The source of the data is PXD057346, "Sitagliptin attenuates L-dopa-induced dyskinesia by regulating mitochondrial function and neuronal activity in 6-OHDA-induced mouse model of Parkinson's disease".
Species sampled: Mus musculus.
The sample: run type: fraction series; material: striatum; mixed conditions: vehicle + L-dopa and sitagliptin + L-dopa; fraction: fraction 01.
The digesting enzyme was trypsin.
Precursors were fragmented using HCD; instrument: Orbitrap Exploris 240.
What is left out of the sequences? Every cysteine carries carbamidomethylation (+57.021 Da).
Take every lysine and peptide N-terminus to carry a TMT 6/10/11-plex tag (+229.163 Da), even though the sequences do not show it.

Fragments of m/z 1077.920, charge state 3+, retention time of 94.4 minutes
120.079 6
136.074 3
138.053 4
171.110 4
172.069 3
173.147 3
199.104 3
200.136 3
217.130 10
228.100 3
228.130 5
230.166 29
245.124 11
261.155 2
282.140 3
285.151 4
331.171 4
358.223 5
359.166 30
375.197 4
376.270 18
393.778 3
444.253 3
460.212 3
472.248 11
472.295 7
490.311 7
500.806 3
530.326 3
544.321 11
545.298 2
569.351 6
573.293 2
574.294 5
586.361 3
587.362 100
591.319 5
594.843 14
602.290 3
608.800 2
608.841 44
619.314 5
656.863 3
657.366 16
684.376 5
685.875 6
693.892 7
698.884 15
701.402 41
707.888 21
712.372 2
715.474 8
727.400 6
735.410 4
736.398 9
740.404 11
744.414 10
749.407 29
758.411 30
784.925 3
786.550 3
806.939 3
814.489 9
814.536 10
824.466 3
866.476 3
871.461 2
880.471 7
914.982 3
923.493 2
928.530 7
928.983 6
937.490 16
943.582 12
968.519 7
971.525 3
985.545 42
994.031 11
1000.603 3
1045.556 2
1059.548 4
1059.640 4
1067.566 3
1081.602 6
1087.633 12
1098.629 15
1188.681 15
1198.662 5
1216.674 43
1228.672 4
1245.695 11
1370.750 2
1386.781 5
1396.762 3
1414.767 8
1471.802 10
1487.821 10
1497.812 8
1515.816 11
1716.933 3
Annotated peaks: y1 (376.270), y2 (490.311), y3 (587.362), y4 (701.402), y5 (814.489), y6 (928.530), y7 (985.545), y8 (1098.629), y9 (1245.695), y13 (1716.933), b1 (358.223), b2 (715.474), b3 (814.536), b4 (943.582), b4++ (472.295), b5 (1000.603), b5++ (500.806), b6 (1087.633), b6++ (544.321), b7 (1216.674), b7++ (608.841), b8++ (657.366), b9 (1414.767), b9++ (707.888), b10 (1515.816), b10++ (758.411), b11++ (806.939), b12++ (880.471), b13++ (937.490), b14++ (994.031), b15++ (1067.566), y3-H2O (569.351), y4-NH3 (684.376), y7-NH3 (968.519), y8-NH3 (1081.602), y9-NH3 (1228.672), b7-H2O (1198.662), b9-H2O (1396.762), b9-H2O++ (698.884), b10-H2O (1497.812), b10-H2O++ (749.407), b12-H2O++ (871.461), b13-NH3++ (928.983), a3 (786.550), a6 (1059.640), a7 (1188.681), a9 (1386.781), a10 (1487.821), internal IG (171.110), internal GN (172.069), internal PT (199.104), internal NL-CO (200.136), internal PF-CO (217.130), internal NL (228.130), internal PF (245.124), internal LF (261.155), internal IGN (285.151), internal PFN (359.166), internal FNL (375.197), internal TPFN (460.212), internal PFNL (472.248), internal PFNLF (619.314), imm F (120.079), tag ion (230.166)
Top candidate: QKVEGSEPTTPFNLFIGNLNPNK
ID confidence: almost certain, 99%
Alternatives: none close
Modified residues: only the fixed ones; Chemical formula: C138[13C]12H238N33[15N]3O42; Calculated monoisotopic mass: 3230.7908 Da; Share of listed intensity explained: 83%; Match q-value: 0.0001; Protein: Nucleolin (Ncl, P09405); Protein positions: 298-320; Taxon: Mus musculus; Neutral mass: 3230.738 Da